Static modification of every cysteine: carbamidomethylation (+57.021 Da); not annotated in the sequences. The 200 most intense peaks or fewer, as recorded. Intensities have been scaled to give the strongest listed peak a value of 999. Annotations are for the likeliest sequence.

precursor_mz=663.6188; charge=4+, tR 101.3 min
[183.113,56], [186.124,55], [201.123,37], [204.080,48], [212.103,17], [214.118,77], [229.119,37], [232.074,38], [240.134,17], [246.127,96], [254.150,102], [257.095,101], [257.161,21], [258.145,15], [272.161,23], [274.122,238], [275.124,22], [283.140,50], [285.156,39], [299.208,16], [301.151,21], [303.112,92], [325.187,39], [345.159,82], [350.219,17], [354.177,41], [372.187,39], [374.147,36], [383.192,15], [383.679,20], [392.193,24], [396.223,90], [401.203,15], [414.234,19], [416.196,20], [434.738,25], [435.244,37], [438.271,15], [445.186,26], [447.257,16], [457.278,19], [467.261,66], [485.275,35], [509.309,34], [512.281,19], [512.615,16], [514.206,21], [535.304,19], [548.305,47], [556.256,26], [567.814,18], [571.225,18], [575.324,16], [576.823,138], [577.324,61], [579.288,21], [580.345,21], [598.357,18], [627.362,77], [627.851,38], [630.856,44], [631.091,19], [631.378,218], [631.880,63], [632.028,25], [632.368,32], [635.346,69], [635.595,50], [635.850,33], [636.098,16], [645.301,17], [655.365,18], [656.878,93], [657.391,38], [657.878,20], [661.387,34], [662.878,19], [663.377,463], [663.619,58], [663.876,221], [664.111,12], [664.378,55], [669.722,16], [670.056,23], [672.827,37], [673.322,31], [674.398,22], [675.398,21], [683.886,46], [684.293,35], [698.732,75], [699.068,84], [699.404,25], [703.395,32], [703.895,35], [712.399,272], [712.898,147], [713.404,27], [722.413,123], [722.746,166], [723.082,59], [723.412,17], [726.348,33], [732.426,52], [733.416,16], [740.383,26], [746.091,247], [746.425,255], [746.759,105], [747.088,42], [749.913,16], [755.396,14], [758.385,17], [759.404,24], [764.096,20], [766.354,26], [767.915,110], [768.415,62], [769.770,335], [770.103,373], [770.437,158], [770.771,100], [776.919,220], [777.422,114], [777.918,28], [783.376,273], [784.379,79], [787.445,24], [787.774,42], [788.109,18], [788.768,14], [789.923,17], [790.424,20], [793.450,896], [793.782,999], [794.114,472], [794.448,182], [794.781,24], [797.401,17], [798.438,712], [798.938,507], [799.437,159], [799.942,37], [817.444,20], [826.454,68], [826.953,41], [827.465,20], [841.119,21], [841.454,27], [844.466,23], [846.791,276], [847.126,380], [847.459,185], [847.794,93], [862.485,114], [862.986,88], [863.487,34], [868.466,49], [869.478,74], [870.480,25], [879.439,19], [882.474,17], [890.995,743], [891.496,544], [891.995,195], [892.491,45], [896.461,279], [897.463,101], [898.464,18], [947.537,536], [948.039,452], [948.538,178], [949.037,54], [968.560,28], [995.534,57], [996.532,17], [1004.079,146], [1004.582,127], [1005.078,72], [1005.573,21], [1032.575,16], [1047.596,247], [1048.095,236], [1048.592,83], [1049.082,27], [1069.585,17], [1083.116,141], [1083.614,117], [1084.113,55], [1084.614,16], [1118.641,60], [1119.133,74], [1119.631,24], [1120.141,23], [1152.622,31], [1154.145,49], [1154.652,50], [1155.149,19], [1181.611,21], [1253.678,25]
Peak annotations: {"844.47": "y8+", "656.88": "y12++", "749.91": "y14++ +AD", "798.44": "y15++ +P", "862.49": "y16++ +K", "575.32": "y16+++", "891.00": "y17++ +G", "947.54": "y18++ +L", "632.03": "y18+++", "1004.08": "y19++ +I", "669.72": "y19+++", "1047.60": "y20++ +S", "698.73": "y20+++", "1083.12": "y21++ +A", "722.41": "y21+++", "1118.64": "y22++ +A", "746.09": "y22+++", "1154.15": "y23++ +A", "769.77": "y23+++", "793.45": "y24+++ +A", "846.79": "y25+++ +C", "635.35": "y25++++", "274.12": "b2+ +LC", "345.16": "b3+ +A", "416.20": "b4+ +A", "645.30": "b7+ +AAS", "758.39": "b8+ +I", "826.45": "y8-H2O+", "789.92": "y15-NH3++", "740.38": "b8-H2O+", "246.13": "a2+", "663.62": "p++++", "183.11": "SI-H2O internal", "186.12": "GK internal", "201.12": "SI internal", "204.08": "CA-CO internal", "214.12": "VN internal", "232.07": "CA internal", "254.15": "ASI-H2O internal", "272.16": "ASI internal", "285.16": "AAAA internal", "299.21": "LGK internal", "301.15": "AAAS internal", "303.11": "CAA internal", "374.15": "CAAA internal", "414.23": "VNVT internal", "275.12": "b2+ iso1", "635.60": "y25++++ iso1", "635.85": "y25++++ iso2", "636.10": "y25++++ iso3", "670.06": "y19+++ iso1", "699.07": "y20+++ iso1", "699.40": "y20+++ iso2", "722.75": "y21+++ iso1", "723.08": "y21+++ iso2", "723.41": "y21+++ iso3", "746.43": "y22+++ iso1", "746.76": "y22+++ iso2", "747.09": "y22+++ iso3", "770.10": "y23+++ iso1", "770.44": "y23+++ iso2", "770.77": "y23+++ iso3", "790.42": "y15-NH3++ iso1", "793.78": "y24+++ iso1", "794.11": "y24+++ iso2", "794.45": "y24+++ iso3", "798.94": "y15++ iso1", "799.44": "y15++ iso2", "799.94": "y15++ iso3", "847.13": "y25+++ iso1", "847.46": "y25+++ iso2", "847.79": "y25+++ iso3", "862.99": "y16++ iso1", "863.49": "y16++ iso2", "891.50": "y17++ iso1", "892.00": "y17++ iso2", "892.49": "y17++ iso3", "948.04": "y18++ iso1", "948.54": "y18++ iso2", "949.04": "y18++ iso3", "1004.58": "y19++ iso1", "1005.08": "y19++ iso2", "1005.57": "y19++ iso3", "1048.10": "y20++ iso1", "1048.59": "y20++ iso2", "1083.61": "y21++ iso1", "1084.11": "y21++ iso2", "1084.61": "y21++ iso3", "1119.13": "y22++ iso1", "1119.63": "y22++ iso2", "1120.14": "y22++ iso3", "1154.65": "y23++ iso1", "1155.15": "y23++ iso2"}
Candidate: LCAAAASILGKPADRVNVTVRPGLAM (confidence 0.99)
Error: +1.9 ppm
Share of listed intensity explained: 71%
Neutral mass: 2650.446 Da

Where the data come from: Taxonomy: Homo sapiens. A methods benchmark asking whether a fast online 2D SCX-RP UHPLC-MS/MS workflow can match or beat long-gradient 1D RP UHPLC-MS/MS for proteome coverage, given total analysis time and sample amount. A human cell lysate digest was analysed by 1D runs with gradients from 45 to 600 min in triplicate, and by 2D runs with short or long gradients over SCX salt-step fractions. Sample details: run type: fraction series; material: cell lysate tryptic digest; method: 2D SCX-RP UHPLC-MS/MS, long gradients; fraction: SCX 500 mM salt step. Note that fragmentation was by HCD.